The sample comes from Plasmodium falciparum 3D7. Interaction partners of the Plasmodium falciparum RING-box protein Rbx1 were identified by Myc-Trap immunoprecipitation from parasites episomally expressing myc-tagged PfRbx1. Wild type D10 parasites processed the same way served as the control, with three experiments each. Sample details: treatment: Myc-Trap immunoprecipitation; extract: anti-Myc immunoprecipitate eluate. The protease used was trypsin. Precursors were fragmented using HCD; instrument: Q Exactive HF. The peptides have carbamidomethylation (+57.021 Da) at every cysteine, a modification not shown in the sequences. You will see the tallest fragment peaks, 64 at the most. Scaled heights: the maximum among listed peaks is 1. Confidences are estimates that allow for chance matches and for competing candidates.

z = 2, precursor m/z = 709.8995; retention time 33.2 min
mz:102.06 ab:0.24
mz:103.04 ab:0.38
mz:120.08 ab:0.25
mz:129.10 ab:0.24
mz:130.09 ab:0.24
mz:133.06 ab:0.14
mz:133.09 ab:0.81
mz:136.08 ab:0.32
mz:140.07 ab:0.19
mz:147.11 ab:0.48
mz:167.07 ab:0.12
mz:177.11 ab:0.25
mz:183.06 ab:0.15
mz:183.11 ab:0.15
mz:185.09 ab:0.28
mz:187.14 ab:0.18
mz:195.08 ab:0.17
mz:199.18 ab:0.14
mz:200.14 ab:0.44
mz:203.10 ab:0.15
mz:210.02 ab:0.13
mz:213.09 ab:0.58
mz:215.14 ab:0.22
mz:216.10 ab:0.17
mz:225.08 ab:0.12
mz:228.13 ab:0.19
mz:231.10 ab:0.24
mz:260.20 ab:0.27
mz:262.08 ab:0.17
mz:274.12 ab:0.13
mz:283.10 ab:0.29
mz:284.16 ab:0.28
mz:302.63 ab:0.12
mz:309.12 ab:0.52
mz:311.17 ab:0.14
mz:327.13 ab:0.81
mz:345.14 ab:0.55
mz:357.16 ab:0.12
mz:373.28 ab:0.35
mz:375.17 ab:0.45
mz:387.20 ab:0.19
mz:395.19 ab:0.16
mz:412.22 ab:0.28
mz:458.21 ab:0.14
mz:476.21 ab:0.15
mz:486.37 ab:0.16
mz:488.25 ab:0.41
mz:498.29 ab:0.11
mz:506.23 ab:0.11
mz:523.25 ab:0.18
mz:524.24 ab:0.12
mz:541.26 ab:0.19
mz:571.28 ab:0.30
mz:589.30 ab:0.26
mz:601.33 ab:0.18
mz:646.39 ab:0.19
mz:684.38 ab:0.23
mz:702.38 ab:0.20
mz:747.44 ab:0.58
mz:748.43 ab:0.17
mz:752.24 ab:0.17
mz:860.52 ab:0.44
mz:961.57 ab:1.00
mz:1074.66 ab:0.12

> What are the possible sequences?
ETNITITCILIK (99%)

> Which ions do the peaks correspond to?
a1 at 102.06 | y1-18 at 129.10 | y1-17 at 130.09 | y1 at 147.11 | a2 at 203.10 | b2-18 at 213.09 | b2 at 231.10 | y2 at 260.20 | b3-18 at 327.13 | b3 at 345.14 | int(ITC-18) at 357.16 | y3 at 373.28 | int(ITC) at 375.17 | int(CIL) at 387.20 | int(TITC) at 476.21 | y4 at 486.37 | int(ITCI) at 488.25 | b5-18 at 541.26 | y5 at 646.39 | y6 at 747.44 | y7 at 860.52 | y8 at 961.57 | y9 at 1074.66

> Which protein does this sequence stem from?
Dihydrolipoamide acetyltransferase component of pyruvate dehydrogenase complex (PF3D7_0303700, O97227), residues 261 to 272.

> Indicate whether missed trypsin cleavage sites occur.
It has none.

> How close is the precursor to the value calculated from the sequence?
Calc. m/z 709.8998, error -0.4 ppm.

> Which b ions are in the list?
b2 and b3.